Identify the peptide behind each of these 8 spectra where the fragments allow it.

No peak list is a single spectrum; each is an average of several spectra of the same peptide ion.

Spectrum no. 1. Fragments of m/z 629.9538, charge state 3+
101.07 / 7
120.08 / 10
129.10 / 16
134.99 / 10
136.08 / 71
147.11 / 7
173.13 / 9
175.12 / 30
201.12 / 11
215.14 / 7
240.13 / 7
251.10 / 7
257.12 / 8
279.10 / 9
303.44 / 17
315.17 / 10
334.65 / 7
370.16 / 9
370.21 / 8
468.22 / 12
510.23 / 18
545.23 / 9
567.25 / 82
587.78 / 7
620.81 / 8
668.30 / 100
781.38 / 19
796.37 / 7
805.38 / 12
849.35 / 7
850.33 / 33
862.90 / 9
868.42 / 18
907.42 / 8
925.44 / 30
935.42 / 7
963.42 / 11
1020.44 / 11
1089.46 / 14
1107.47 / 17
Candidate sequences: {"YDN[+0.9840]RDGQLGSLTGGYDR": 0.90, "YDNRDGQ[+0.9840]LGSLTGGYDR": 0.05}
Explained intensity: 81%
Cleavages seen: 10 of 16
Peak identities (top candidate): y1 175.12, y4 510.23, y5 567.25, y6 668.30, y6 2+ 334.65, y7 781.38, y8 868.42, y9 925.44, y15 2+ 805.38, y16 2+ 862.90, b2 279.10, b7 850.33, b8 963.42, b9 1020.44, b10 1107.47, y9-H2O 907.42, y15-H2O 2+ 796.37, b10-H2O 1089.46, b10-H2O 2+ 545.23, a2 251.10, a8 935.42, int(SL-CO) 173.13, int(SL) 201.12, int(LT) 215.14, immonium Q 101.07, immonium Y 136.08

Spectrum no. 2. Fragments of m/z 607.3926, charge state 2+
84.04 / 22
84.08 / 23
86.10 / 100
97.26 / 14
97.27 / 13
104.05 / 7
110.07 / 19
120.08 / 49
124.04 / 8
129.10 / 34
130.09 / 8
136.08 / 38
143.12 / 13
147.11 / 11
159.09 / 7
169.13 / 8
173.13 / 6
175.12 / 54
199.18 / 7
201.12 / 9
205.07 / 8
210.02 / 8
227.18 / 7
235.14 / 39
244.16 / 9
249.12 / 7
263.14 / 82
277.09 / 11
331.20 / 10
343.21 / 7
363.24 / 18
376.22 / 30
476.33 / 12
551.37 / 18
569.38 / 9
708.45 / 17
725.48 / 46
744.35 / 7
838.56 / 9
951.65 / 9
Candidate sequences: {"YVILPLALRR": 0.90}
Explained intensity: 60%
Cleavages seen: 4 of 9
Protein: Glutamine transport system permease protein GlnP (glnP, P0AEQ6)
Location: 137-146
Peak identities: y1 175.12, y6 725.48, y6 2+ 363.24, y7 838.56, y8 951.65, y8 2+ 476.33, b2 263.14, b3 376.22, y6-NH3 708.45, a2 235.14, int(IL-CO) 199.18, int(IL) 227.18, int(PLALR) 551.37, immonium L/I 86.10, immonium Y 136.08

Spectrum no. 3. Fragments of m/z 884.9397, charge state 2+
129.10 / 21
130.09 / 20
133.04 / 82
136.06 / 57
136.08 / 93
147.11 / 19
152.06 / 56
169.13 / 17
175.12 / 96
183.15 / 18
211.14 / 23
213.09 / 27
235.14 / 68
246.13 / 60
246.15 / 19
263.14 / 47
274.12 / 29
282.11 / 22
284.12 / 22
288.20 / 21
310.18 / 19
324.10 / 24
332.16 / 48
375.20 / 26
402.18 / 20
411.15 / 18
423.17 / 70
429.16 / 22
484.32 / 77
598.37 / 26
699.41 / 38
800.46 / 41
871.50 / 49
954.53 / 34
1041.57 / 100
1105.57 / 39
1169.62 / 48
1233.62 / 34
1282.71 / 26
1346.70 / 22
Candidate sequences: {"VYC[+57.0215]LQSM[+15.9949]ATTNPVLR": 0.99}
Explained intensity: 72%
Cleavages seen: 11 of 14
Peak identities: y1 175.12, y2 288.20, y4 484.32, y5 598.37, y6 699.41, y7 800.46, y8 871.50, y10 1105.57, y11 1233.62, y12 1346.70, b2 263.14, b3 423.17, y9-CH4SO 954.53, y10-CH4SO 1041.57, y11-CH4SO 1169.62, y12-CH4SO 1282.71, a2 235.14, int(C[+57.0215]L-CO) 246.13, int(C[+57.0215]L) 274.12, int(YC[+57.0215]) 324.10, int(C[+57.0215]LQ) 402.18, immonium C(cam) 133.04, immonium Y 136.08

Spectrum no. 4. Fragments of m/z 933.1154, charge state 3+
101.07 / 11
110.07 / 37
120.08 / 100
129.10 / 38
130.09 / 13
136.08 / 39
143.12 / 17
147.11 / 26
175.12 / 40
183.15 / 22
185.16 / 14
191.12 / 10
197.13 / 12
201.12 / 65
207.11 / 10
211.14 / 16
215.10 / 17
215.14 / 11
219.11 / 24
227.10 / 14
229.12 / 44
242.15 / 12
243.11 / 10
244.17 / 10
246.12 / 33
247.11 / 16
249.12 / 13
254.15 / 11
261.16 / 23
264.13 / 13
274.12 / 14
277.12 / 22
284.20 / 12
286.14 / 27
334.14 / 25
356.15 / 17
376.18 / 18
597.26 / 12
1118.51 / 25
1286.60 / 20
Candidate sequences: {"DLFEGLLVSDLDGHPAPGVAESW[+15.9949]DNK": 0.60}
Peak identities: y1 147.11, y2 261.16, y10 1118.51, y12 1286.60, b2 229.12, b3 376.18, y1-H2O 129.10, y1-NH3 130.09, a2 201.12, int(FE-CO) 249.12, int(PGV) 254.15, int(FE) 277.12, int(GLL) 284.20, int(LDG) 286.14, int(FEG) 334.14, immonium H 110.07, immonium F 120.08

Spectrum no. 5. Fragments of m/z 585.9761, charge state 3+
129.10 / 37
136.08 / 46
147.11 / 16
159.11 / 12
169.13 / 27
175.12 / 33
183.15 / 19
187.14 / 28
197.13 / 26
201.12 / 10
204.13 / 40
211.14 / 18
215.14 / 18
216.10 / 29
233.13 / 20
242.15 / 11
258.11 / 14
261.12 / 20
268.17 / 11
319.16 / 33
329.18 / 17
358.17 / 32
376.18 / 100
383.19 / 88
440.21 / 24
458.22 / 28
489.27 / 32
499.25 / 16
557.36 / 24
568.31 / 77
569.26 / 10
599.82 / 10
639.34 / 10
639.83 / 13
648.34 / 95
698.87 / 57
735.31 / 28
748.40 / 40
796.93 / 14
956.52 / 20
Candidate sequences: {"YPVTPGVATHVTDSRR": 0.90}
Explained intensity: 31%
Cleavages seen: 6 of 15
Protein: Phospho-2-dehydro-3-deoxyheptonate aldolase, Trp-sensitive (aroH, P00887)
Location: 25-40
Peak identities: y1 175.12, y11 2+ 599.82, y12 2+ 648.34, y13 2+ 698.87, y14 2+ 748.40, y15 2+ 796.93, b2 261.12, y12-H2O 2+ 639.34, y12-NH3 2+ 639.83, a2 233.13, int(GVAT) 329.18, immonium Y 136.08

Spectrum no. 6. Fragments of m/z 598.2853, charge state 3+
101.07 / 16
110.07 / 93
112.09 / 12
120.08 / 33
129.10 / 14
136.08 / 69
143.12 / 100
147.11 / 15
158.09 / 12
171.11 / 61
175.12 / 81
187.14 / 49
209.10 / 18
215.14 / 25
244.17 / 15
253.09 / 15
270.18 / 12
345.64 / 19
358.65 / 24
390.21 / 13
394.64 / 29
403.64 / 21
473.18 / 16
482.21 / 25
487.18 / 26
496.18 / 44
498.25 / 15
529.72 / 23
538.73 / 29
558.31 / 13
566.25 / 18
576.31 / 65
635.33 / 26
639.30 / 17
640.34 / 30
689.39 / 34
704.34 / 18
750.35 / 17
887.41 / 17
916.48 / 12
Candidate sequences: {"AVVMDHDANIISVSQR and a potassium ion in place of a proton (+37.956 Da), position not fixed by the fragments": 0.99}
Protein: Glycerol kinase (glpK, P0A6F3)
Location: 19-34
Peak identities: y1 175.12, y3 390.21, y5 576.31, y6 689.39, y11 2+ 639.30, b2 171.11, b3 270.18, b7 2+ 403.64, b9 2+ 496.18, y1-NH3 158.09, b7-H2O 2+ 394.64, b9-H2O 2+ 487.18, a2 143.12, int(DH) 253.09, immonium Q 101.07, immonium H 110.07, immonium R-NH3 112.09

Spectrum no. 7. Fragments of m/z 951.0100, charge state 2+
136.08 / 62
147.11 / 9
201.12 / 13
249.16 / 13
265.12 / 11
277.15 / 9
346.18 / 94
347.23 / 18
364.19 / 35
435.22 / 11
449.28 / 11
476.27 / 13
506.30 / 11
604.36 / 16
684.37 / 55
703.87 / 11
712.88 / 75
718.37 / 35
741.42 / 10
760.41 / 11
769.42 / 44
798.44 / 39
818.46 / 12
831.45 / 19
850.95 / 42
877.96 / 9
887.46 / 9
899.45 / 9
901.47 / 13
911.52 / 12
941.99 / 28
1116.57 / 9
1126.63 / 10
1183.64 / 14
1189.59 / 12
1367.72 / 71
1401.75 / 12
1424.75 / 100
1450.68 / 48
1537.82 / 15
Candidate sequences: {"VTYLGPSGSQIGHKESIK": 0.99}
Explained intensity: 86%
Cleavages seen: 14 of 17
Peak identities: y1 147.11, y3 347.23, y4 476.27, y5 604.36, y6 741.42, y7 798.44, y8 911.52, y10 1126.63, y11 1183.64, y13 1367.72, y13 2+ 684.37, y14 1424.75, y14 2+ 712.88, y15 1537.82, y15 2+ 769.42, y16 2+ 850.95, y17 2+ 901.47, b2 201.12, b3 364.19, b7 718.37, b17 2+ 877.96, y14-H2O 2+ 703.87, y15-H2O 2+ 760.41, b3-H2O 346.18, parent-H2O 2+ 941.99, int(YL-CO) 249.16, int(TY) 265.12, int(YL) 277.15, int(TYLG) 435.22, immonium Y 136.08

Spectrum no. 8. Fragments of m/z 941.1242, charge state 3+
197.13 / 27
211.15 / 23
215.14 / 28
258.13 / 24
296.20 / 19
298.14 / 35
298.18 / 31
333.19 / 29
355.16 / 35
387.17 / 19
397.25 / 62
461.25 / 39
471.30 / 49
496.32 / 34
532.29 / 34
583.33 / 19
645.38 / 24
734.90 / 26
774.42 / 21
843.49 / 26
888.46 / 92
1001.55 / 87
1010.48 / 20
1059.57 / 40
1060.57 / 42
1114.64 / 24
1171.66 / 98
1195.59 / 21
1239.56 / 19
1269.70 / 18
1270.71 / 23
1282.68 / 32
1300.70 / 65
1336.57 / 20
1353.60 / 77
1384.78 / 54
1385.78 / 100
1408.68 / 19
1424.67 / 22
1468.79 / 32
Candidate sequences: {"WAEQGYKGN[+0.9840]GFNPAEGLINELAGAWK": 0.95}
Explained intensity: 55%
Cleavages seen: 14 of 25
Protein: Bifunctional glutathionylspermidine synthetase/amidase (gss, P0AES0)
Location: 349-374
Peak identities: y2 333.19, y4 461.25, y5 532.29, y6 645.38, y7 774.42, y8 888.46, y9 1001.55, y10 1114.64, y11 1171.66, y12 1300.70, y14 1468.79, y14 2+ 734.90, b2 258.13, b3 387.17, b11 1239.56, b12 1353.60, y12-H2O 1282.68, b12-NH3 1336.57, int(PAE) 298.14, int(PAEG) 355.16

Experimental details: Source organism: Escherichia coli. The fragments were produced by HCD.